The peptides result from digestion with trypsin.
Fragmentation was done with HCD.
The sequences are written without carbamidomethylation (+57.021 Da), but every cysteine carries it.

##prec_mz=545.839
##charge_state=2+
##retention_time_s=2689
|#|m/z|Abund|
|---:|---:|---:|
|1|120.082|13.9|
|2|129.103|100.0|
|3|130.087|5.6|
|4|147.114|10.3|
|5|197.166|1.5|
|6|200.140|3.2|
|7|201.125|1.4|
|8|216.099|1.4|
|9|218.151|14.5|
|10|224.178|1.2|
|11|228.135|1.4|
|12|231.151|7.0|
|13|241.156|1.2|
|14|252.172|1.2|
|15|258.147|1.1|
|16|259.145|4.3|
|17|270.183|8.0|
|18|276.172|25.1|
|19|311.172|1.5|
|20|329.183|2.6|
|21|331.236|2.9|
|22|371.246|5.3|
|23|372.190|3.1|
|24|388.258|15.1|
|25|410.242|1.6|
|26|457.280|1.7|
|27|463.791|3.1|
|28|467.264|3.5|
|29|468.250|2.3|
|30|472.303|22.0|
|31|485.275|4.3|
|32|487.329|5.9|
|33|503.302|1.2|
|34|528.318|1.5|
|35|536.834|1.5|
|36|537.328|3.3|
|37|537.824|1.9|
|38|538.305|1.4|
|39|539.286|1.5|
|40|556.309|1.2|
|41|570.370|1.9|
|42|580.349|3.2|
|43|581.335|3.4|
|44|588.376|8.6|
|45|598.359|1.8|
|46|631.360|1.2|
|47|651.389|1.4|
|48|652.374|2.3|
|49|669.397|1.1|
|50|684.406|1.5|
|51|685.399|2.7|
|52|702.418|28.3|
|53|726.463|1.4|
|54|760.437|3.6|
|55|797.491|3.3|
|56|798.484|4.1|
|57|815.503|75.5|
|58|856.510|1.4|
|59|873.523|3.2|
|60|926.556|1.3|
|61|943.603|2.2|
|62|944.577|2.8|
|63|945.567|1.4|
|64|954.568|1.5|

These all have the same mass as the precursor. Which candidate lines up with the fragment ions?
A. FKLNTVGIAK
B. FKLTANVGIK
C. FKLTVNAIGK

Option A: FKLNTVGIAK. A count of matched b and y ions gives 14 for A, 6 for B and 7 for C.

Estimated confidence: 0.99
Labelled peaks:
120.082: immonium F
129.103: y1-H2O
130.087: y1-NH3
147.114: y1
200.140: y2-H2O
201.125: y2-NH3
216.099: int. NT
218.151: y2
228.135: int. LN
258.147: int. TVG
259.145: b2-NH3
270.183: int. VGI
276.172: b2
311.172: int. LNT-H2O
329.183: int. LNT
331.236: y3
371.246: b3-H2O
372.190: int. NTVG
388.258: y4
457.280: int. KLNT
463.791: y9-NH3 2+
472.303: y9 2+
487.329: y5
503.302: b4
536.834: precursor-H2O 2+
537.328: precursor-NH3 2+
570.370: y6-H2O
588.376: y6
684.406: y7-H2O
702.418: y7
760.437: b7
797.491: y8-H2O
798.484: y8-NH3
815.503: y8
873.523: b8
926.556: b9-H2O
943.603: y9